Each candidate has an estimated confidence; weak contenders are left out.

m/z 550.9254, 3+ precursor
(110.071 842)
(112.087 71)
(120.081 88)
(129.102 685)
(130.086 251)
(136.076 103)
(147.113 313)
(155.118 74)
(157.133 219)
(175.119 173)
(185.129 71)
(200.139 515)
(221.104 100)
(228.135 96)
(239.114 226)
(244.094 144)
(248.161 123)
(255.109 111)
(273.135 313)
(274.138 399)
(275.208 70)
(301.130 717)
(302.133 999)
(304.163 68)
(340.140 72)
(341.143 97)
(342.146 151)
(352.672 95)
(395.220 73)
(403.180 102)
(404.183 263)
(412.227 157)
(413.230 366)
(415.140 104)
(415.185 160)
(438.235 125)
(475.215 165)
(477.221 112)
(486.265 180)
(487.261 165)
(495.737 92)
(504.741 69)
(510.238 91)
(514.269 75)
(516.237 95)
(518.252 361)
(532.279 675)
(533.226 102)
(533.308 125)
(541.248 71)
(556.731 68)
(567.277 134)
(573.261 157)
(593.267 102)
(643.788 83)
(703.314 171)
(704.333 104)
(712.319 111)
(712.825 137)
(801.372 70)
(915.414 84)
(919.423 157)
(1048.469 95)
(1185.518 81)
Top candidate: NIHTHEGGTHESGFK, 0.99
Molecular formula: C70H103N23O24
Theoretical neutral mass: 1649.7546 Da
Mass error: -0.2 ppm
Share of listed intensity explained: 37%
Backbone bonds with an ion: 9 of 14
Measured neutral mass: 1649.754 Da
Cleavage: one end was not made by the enzyme
Stretches of unproven order: N1-I2, G7-T9, S12-F14
Peak labels:
(110.071 842) immonium H
(112.087 71) unassigned
(120.081 88) immonium F
(129.102 685) y1-H2O
(130.086 251) y1-NH3
(136.076 103) unassigned
(147.113 313) y1
(155.118 74) unassigned
(157.133 219) unassigned
(175.119 173) unassigned
(185.129 71) unassigned
(200.139 515) a2
(221.104 100) unassigned
(228.135 96) b2
(239.114 226) unassigned
(244.094 144) internal EGG
(248.161 123) unassigned
(255.109 111) unassigned
(273.135 313) unassigned
(274.138 399) unassigned
(275.208 70) unassigned
(301.130 717) unassigned
(302.133 999) unassigned
(304.163 68) unassigned
(340.140 72) unassigned
(341.143 97) unassigned
(342.146 151) unassigned
(352.672 95) y6^2
(395.220 73) unassigned
(403.180 102) unassigned
(404.183 263) unassigned
(412.227 157) unassigned
(413.230 366) unassigned
(415.140 104) unassigned
(415.185 160) b8-NH3^2
(438.235 125) y4
(475.215 165) y13^3
(477.221 112) unassigned
(486.265 180) unassigned
(487.261 165) unassigned
(495.737 92) unassigned
(504.741 69) unassigned
(510.238 91) unassigned
(514.269 75) unassigned
(516.237 95) unassigned
(518.252 361) unassigned
(532.279 675) unassigned
(533.226 102) unassigned
(533.308 125) unassigned
(541.248 71) unassigned
(556.731 68) unassigned
(567.277 134) y5
(573.261 157) unassigned
(593.267 102) y11^2
(643.788 83) y12^2
(703.314 171) y13-H2O^2
(704.333 104) y6
(712.319 111) y13^2
(712.825 137) y13^2 M+1
(801.372 70) unassigned
(915.414 84) unassigned
(919.423 157) y9
(1048.469 95) y10
(1185.518 81) y11

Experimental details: Digestion: trypsin. Acquisition details: instrument Orbitrap Exploris 480, fragmentation HCD.